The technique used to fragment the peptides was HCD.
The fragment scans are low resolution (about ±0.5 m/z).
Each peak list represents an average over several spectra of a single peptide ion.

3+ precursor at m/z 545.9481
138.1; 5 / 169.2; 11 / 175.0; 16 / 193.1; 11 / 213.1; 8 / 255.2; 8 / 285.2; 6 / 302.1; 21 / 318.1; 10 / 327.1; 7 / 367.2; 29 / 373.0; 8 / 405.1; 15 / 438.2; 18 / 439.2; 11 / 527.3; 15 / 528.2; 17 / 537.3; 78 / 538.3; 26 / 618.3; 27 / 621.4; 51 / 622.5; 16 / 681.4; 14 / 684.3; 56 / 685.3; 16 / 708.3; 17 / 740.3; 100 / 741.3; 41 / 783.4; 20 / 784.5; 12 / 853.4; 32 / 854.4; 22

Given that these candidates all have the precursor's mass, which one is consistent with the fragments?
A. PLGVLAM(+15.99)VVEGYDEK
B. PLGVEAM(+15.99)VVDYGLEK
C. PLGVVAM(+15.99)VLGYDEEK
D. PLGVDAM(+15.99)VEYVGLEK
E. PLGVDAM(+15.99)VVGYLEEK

Chosen: C (PLGVVAM(+15.99)VLGYDEEK). Series b and y, matched ions: 4 for A, 3 for B, 8 for C, 4 for D and 5 for E.

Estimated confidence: 0.99
Interpreted peaks: 193.1 -> b2-H2O; 367.2 -> b4; 405.1 -> y3; 537.3 -> b6; 538.3 -> b6 isotope; 684.3 -> b7; 685.3 -> b7 isotope; 740.3 -> y6; 741.3 -> y6 isotope; 783.4 -> b8; 784.5 -> b8 isotope; 853.4 -> y7; 854.4 -> y7 isotope